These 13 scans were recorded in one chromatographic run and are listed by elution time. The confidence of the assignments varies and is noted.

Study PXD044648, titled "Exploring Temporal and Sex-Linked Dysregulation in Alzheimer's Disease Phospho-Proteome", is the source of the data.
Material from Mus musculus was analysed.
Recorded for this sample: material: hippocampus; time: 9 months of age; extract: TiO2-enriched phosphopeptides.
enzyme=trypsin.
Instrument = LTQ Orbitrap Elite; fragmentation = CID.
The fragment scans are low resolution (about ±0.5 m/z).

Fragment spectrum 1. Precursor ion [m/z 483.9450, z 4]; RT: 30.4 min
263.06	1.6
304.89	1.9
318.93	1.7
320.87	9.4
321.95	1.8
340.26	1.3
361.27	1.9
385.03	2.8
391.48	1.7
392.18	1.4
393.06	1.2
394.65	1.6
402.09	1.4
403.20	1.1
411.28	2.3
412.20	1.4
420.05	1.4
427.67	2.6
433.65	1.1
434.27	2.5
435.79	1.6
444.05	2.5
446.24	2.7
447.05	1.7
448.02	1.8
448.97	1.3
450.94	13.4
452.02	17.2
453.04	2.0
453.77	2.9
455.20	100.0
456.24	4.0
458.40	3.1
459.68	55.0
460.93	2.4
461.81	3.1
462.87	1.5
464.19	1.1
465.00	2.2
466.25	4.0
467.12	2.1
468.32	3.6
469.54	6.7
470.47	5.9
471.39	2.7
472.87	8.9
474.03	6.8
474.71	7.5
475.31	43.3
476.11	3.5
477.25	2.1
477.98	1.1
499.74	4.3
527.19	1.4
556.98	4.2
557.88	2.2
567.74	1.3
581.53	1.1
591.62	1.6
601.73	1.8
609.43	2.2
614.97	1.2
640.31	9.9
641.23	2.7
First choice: no reliable match

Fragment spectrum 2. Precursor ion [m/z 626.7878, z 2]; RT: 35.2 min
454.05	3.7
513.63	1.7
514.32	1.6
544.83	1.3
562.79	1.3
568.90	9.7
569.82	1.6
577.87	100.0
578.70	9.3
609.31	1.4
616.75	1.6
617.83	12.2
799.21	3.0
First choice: unassigned

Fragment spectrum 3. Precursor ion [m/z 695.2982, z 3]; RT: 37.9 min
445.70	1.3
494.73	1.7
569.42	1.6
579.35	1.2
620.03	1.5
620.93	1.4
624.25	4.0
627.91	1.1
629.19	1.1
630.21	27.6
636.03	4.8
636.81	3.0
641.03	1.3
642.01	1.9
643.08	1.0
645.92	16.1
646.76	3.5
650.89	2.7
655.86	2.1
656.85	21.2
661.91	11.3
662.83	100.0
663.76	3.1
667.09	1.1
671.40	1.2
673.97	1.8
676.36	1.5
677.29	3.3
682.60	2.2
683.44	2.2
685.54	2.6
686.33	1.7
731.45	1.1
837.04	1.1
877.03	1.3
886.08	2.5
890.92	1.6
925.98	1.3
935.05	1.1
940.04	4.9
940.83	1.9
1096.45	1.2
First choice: SKEEQELHDIHS(+79.97)T(+79.97)RSK [possible]; or SKEEQELHDIHS(+79.97)TRS(+79.97)K [unlikely]; or SKEEQELHDIHST(+79.97)RS(+79.97)K [unlikely]
The site of the modification is ambiguous.
Peak annotations under the best match:
662.83 → precursor-H3PO4 3+
677.29 → y(10) 2+
886.08 → y(14)-H3PO4 2+

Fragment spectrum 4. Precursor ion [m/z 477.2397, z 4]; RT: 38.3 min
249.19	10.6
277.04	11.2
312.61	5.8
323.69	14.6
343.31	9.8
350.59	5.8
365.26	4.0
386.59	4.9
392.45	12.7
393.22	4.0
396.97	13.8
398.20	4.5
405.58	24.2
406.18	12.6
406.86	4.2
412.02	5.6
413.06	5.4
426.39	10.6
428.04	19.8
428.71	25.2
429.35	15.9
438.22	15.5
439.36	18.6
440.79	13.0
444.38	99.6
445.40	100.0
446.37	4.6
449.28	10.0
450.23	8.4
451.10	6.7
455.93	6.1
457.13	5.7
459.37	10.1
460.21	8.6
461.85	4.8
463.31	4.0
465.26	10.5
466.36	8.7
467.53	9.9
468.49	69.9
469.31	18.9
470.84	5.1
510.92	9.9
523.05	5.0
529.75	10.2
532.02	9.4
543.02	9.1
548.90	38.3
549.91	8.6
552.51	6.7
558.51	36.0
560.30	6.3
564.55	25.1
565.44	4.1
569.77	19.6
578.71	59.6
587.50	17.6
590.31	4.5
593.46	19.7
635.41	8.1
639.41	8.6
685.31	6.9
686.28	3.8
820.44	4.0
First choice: no reliable match

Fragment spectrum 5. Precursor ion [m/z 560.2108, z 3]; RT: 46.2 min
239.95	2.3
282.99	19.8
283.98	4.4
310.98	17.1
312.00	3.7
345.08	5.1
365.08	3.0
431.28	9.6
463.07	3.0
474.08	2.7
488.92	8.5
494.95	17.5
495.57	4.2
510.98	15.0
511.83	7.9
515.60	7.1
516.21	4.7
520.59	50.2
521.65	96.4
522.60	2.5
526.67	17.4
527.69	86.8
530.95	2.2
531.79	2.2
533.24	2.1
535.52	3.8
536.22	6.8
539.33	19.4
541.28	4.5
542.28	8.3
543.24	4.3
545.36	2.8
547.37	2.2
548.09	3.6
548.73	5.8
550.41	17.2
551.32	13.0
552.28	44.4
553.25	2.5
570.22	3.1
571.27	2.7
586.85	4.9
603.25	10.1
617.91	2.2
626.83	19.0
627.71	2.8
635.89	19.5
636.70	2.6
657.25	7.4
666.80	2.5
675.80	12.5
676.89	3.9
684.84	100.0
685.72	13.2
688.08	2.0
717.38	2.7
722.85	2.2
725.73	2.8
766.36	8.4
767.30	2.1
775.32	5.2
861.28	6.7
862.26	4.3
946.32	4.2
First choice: FYYSSGS(+79.97)SS(+79.97)PTHAK [unlikely]; or FYYSSGSS(+79.97)S(+79.97)PTHAK [unlikely]; or FYYSS(+79.97)GSSS(+79.97)PTHAK [unlikely]; or FYYSSGSSS(+79.97)PT(+79.97)HAK [unlikely]
The site of the modification is ambiguous.
Peak annotations under the best match:
310.98 → b(2)
431.28 → b(8)-H3PO4 2+
474.08 → b(3)
510.98 → y(10)-H3PO4 2+
516.21 → y(9) 2+
527.69 → precursor-H3PO4 3+
603.25 → y(11) 2+ or b(10)-H2O 2+
635.89 → y(12)-H3PO4 2+
675.80 → y(12)-H2O 2+
684.84 → y(12) 2+
766.36 → y(13) 2+
861.28 → b(8)-H3PO4
862.26 → b(8)-H3PO4 isotope

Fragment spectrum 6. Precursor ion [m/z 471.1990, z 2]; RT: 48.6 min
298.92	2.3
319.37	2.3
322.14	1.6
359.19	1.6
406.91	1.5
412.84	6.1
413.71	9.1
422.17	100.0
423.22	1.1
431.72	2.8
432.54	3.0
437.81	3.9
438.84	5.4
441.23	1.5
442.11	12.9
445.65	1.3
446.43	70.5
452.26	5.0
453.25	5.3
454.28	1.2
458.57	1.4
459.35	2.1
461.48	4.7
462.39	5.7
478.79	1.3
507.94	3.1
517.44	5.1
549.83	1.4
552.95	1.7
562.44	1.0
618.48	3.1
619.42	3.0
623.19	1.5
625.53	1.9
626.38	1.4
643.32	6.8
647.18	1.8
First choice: unassigned

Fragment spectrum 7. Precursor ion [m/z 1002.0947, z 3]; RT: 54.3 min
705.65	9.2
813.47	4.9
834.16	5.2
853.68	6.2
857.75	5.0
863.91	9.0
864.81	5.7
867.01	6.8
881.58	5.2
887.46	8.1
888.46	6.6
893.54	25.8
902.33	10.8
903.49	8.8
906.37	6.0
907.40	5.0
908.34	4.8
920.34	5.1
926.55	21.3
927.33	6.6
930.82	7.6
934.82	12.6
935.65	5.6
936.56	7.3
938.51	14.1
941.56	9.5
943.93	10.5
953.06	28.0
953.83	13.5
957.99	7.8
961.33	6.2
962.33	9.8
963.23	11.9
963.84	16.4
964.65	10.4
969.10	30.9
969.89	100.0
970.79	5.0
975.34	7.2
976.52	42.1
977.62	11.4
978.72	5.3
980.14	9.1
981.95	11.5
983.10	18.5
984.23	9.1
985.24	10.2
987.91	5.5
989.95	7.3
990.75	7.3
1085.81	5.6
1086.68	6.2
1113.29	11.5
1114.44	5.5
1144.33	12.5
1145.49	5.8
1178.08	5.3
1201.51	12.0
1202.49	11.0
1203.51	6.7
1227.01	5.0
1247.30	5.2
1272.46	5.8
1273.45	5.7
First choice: LDVSHS(+79.97)DTEESVTDHAGPPSSELQGSDK [likely]; or LDVS(+79.97)HSDTEESVTDHAGPPSSELQGSDK [unlikely]; or LDVSHSDTEES(+79.97)VTDHAGPPSSELQGSDK [unlikely]
The site of the modification is ambiguous.
Peak annotations under the best match:
705.65 → y(14) 2+
813.47 → y(16) 2+
834.16 → b(7)
902.33 → b(16) 2+
969.89 → precursor-H3PO4 3+
1178.08 → y(23)-H3PO4 2+
1201.51 → y(12)
1202.49 → y(12) isotope
1272.46 → y(13)
1273.45 → y(13) isotope

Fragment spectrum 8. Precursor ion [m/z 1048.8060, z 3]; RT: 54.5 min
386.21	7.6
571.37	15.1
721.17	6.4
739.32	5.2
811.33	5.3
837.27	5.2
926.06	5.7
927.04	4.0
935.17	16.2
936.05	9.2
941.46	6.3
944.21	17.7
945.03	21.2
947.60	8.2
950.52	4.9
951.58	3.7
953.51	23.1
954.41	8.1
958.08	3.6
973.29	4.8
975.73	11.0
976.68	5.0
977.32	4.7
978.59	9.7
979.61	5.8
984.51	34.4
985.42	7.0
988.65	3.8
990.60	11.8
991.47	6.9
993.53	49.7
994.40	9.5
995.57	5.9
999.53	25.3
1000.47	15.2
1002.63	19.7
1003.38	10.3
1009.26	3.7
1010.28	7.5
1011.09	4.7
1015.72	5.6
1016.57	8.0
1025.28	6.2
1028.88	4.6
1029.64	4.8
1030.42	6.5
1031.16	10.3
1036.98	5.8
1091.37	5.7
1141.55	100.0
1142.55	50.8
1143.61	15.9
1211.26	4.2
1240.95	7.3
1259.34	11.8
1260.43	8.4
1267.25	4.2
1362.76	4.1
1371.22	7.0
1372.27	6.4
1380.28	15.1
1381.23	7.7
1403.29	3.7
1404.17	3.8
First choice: SAT(+79.97)PATDGRAT(+79.97)PATEESTVPATQSSALPAAK [unlikely]; or S(+79.97)ATPATDGRAT(+79.97)PATEESTVPATQSSALPAAK [unlikely]; or S(+79.97)AT(+79.97)PATDGRATPATEESTVPATQSSALPAAK [unlikely]; or SAT(+79.97)PAT(+79.97)DGRATPATEESTVPATQSSALPAAK [unlikely]
The site of the modification is ambiguous.
Peak annotations under the best match:
386.21 → y(4)
571.37 → y(12) 2+
944.21 → b(18)-H2O 2+ or b(18)-NH3 2+
978.59 → y(20) 2+
993.53 → b(19)-H2O 2+
1002.63 → b(19) 2+
1091.37 → b(11)-H3PO4
1141.55 → y(12)
1142.55 → y(12) isotope
1211.26 → y(24) 2+
1380.28 → b(27) 2+
1403.29 → y(28) 2+

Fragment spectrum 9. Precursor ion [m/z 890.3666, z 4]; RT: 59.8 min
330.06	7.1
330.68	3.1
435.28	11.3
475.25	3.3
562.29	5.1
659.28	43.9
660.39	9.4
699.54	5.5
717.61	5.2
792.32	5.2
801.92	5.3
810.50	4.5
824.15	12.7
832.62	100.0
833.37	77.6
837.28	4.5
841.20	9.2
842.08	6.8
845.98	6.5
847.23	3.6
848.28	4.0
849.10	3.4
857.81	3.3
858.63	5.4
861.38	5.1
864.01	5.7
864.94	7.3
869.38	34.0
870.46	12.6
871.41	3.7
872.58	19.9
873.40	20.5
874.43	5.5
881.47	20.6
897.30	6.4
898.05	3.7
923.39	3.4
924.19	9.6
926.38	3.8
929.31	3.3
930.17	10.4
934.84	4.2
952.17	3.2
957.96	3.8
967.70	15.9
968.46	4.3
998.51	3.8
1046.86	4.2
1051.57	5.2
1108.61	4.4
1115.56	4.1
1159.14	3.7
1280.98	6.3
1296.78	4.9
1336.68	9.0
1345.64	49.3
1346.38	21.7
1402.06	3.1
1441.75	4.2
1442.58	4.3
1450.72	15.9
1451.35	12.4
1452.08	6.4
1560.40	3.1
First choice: SQSELDDQHDYDSVAS(+79.97)DEDTDQEPLPSAGATR [possible]; or SQSELDDQHDY(+79.97)DSVASDEDTDQEPLPSAGATR [unlikely]; or SQSELDDQHDYDS(+79.97)VASDEDTDQEPLPSAGATR [unlikely]; or SQSELDDQHDYDSVASDEDT(+79.97)DQEPLPSAGATR [unlikely]
The site of the modification is ambiguous.
Peak annotations under the best match:
435.28 → y(9) 2+
475.25 → y(5)
562.29 → y(6)
659.28 → y(7)
660.39 → y(7) isotope
810.50 → b(14) 2+
845.98 → b(15) 2+
869.38 → y(9)
870.46 → y(9) isotope
929.31 → b(16) 2+
934.84 → y(17) 2+
998.51 → y(10)
1051.57 → b(18) 2+
1280.98 → b(22) 2+
1296.78 → b(23)-H3PO4 2+
1336.68 → b(23)-H2O 2+
1345.64 → b(23) 2+

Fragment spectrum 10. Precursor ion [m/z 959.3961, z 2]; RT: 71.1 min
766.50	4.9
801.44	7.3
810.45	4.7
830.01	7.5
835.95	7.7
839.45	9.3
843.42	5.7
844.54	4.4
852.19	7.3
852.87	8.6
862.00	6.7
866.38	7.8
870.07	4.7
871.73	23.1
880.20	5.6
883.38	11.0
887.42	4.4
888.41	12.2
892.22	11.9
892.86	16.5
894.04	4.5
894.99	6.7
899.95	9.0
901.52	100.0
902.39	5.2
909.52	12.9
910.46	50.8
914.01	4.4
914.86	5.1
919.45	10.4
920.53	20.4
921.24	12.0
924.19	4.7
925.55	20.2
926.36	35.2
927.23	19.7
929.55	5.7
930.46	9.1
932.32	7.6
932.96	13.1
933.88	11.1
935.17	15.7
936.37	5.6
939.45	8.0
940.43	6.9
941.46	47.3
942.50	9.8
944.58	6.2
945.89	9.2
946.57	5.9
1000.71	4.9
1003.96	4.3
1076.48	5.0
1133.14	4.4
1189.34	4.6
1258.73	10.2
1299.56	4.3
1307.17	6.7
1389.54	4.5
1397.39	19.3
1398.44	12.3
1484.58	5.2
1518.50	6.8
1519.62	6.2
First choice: SATSSSPGS(+79.97)PLHSLET(+79.97)SL [unlikely]; or SATSSSPGS(+79.97)PIHSLETS(+79.97)L [unlikely]; or SATSSSPGS(+79.97)PIHSLET(+79.97)SL [unlikely]
Peak annotations under the best match:
866.38 → y(7)
910.46 → precursor-H3PO4 2+
921.24 → b(10)-H2O
939.45 → b(10)
1076.48 → y(9)
1189.34 → b(12)
1299.56 → y(12)-H3PO4
1389.54 → b(14)
1397.39 → y(12)
1398.44 → y(12) isotope
1484.58 → y(13)
1518.50 → b(15)
1519.62 → b(15) isotope

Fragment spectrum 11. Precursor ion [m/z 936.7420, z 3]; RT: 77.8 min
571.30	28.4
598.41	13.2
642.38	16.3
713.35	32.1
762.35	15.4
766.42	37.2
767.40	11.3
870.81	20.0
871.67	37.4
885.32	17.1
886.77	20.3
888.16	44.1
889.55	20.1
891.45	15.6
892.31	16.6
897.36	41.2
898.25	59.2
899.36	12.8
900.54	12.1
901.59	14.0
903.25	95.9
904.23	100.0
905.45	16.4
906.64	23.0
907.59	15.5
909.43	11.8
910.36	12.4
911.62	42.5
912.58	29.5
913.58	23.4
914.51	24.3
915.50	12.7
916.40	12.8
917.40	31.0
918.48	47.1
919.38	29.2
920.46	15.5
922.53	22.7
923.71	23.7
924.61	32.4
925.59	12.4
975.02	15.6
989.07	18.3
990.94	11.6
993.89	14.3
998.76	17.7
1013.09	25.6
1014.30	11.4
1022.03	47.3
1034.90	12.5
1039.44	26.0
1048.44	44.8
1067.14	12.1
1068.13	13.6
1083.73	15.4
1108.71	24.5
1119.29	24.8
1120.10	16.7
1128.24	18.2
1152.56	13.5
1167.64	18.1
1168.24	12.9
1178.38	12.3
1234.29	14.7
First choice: ILDPDPDPPS(+79.97)PES(+79.97)PTETFAAPAEVR [possible]; or ILDPDPDPPS(+79.97)PESPTET(+79.97)FAAPAEVR [unlikely]; or ILDPDPDPPSPES(+79.97)PTET(+79.97)FAAPAEVR [unlikely]; or ILDPDPDPPS(+79.97)PESPT(+79.97)ETFAAPAEVR [unlikely]
The site of the modification is ambiguous.
Peak annotations under the best match:
571.30 → y(5)
642.38 → y(6)
713.35 → y(7)
766.42 → b(7)
767.40 → b(7) isotope
904.23 → precursor-H3PO4 3+
924.61 → b(16) 2+ or y(17)-H3PO4 2+
975.02 → b(17) 2+
1022.03 → y(18) 2+
1034.90 → b(19)-H3PO4 2+
1048.44 → b(18) 2+
1128.24 → y(20) 2+
1168.24 → b(21) 2+
1234.29 → y(22) 2+

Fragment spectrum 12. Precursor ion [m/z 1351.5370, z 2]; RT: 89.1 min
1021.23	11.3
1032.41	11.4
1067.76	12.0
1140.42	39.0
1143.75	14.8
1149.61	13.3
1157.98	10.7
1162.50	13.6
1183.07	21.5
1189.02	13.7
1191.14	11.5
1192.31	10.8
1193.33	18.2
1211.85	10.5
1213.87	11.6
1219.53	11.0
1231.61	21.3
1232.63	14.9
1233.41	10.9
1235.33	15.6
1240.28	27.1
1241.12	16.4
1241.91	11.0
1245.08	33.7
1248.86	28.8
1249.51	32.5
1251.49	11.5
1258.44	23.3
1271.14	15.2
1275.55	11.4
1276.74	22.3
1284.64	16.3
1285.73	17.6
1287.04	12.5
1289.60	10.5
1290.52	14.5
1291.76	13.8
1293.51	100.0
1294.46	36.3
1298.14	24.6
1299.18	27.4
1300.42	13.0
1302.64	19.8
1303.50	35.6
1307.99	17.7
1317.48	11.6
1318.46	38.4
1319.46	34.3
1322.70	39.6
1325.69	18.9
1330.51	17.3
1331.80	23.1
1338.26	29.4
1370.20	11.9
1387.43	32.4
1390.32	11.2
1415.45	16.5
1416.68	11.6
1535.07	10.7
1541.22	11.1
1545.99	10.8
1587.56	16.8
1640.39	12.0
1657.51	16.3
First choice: none found

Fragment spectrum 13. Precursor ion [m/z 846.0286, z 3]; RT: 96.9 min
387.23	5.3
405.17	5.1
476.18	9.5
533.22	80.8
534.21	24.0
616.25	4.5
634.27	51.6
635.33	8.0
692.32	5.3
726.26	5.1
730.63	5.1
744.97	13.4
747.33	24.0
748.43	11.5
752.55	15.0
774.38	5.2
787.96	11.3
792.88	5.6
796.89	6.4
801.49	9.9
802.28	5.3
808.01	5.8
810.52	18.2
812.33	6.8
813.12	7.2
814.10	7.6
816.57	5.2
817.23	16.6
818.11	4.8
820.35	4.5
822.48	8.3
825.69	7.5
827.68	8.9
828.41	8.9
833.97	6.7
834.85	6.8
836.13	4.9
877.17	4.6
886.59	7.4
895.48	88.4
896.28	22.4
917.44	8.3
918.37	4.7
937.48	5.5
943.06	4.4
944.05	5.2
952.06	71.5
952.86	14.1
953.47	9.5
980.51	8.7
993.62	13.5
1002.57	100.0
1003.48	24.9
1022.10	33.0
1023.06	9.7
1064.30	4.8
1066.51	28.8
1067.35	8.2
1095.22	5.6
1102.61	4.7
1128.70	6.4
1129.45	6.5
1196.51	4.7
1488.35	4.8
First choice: YVEDTDGSS(+79.97)PEDLMAVLTGAEEK [possible]; or YVEDTDGS(+79.97)SPEDLMAVLTGAEEK [unlikely]; or YVEDT(+79.97)DGSSPEDLMAVLTGAEEK [unlikely]
The site of the modification is ambiguous.
Peak annotations under the best match:
387.23 → y(3)-H2O
405.17 → y(3)
476.18 → y(4)
533.22 → y(5)
534.21 → y(5) isotope
616.25 → y(6)-H2O
634.27 → y(6)
635.33 → y(6) isotope
744.97 → b(13) 2+
747.33 → y(7)
748.43 → y(7) isotope
796.89 → b(15)-H3PO4 2+
801.49 → b(14)-H2O 2+
810.52 → b(14) 2+
828.41 → y(8)-H2O
895.48 → b(16) 2+
917.44 → y(9)
918.37 → y(9) isotope
952.06 → b(17) 2+
953.47 → b(18)-H3PO4 2+
993.62 → b(18)-H2O 2+
1002.57 → b(18) 2+
1022.10 → b(19)-H2O 2+
1066.51 → b(20) 2+
1488.35 → b(13)